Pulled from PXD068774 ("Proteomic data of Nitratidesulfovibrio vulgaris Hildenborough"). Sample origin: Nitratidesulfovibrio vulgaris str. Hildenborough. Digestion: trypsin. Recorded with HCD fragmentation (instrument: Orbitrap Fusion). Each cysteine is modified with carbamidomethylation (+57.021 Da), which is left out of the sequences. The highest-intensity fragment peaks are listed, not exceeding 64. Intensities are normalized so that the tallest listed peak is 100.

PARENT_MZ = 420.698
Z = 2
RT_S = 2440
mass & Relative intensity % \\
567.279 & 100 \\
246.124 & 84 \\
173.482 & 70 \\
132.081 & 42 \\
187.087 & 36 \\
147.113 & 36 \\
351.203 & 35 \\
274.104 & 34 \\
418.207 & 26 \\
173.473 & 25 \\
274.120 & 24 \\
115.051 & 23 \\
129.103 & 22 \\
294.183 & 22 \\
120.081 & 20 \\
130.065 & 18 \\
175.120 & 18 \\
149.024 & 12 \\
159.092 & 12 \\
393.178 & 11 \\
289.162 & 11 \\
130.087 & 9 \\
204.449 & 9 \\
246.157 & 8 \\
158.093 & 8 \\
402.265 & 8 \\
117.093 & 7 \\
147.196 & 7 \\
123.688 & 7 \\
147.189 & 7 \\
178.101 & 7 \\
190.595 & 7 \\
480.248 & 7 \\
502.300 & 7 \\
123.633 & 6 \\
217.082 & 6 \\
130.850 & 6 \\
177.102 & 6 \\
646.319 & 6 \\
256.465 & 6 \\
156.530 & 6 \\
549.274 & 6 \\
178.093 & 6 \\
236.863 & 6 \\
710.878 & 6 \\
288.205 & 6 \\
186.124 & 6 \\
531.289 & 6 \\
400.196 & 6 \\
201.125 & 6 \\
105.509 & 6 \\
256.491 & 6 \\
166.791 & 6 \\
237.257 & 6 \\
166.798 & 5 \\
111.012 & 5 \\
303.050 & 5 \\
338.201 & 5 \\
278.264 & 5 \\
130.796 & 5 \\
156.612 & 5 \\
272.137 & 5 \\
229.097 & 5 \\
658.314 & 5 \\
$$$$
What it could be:
* SWSEGFK (near certain)
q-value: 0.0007
Order taken from the database: S1-W2
What each peak is:
y1 147.113
y2 294.183
y3 351.203
y4 480.248
y5 567.279
b2 274.120
y1-H2O 129.103
y1-NH3 130.087
y5-H2O 549.274
a2 246.124
int(SEG) 274.104
F immonium 120.081
W immonium 159.092